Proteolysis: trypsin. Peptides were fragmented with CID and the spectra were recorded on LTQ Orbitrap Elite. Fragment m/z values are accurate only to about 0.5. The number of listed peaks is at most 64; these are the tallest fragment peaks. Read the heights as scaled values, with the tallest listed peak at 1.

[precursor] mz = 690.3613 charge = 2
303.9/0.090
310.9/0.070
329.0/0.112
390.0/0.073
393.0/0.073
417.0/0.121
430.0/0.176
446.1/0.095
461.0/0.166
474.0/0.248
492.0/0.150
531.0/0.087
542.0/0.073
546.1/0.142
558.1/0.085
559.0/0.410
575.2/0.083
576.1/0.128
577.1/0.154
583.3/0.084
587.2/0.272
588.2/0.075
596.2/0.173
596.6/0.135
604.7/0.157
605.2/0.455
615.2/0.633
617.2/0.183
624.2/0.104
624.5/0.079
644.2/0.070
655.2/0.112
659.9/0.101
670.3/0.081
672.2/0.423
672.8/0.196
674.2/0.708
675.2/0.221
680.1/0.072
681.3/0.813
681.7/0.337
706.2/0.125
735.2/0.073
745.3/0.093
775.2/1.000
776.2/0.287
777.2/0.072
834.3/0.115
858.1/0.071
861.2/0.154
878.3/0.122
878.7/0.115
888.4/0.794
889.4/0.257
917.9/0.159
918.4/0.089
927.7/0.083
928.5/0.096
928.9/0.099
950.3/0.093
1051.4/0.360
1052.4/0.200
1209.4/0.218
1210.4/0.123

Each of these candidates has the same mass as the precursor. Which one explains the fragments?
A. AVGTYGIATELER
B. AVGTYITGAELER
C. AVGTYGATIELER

B.

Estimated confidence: very high, 99%
Identified fragments:
- y2, 303.9
- b4-H2O, 310.9
- b4, 329.0
- y3, 417.0
- b5-H2O, 474.0
- b5, 492.0
- y4, 546.1
- b6-H2O, 587.2
- b6, 605.2
- y5, 617.2
- y6, 674.2
- y6 iso1, 675.2
- p-H2O++, 681.3
- b7, 706.2
- a8, 735.2
- b8-H2O, 745.3
- y7, 775.2
- y7 iso1, 776.2
- b9, 834.3
- y8, 888.4
- y8 iso1, 889.4
- y9, 1051.4
- y9 iso1, 1052.4
- y11, 1209.4
- y11 iso1, 1210.4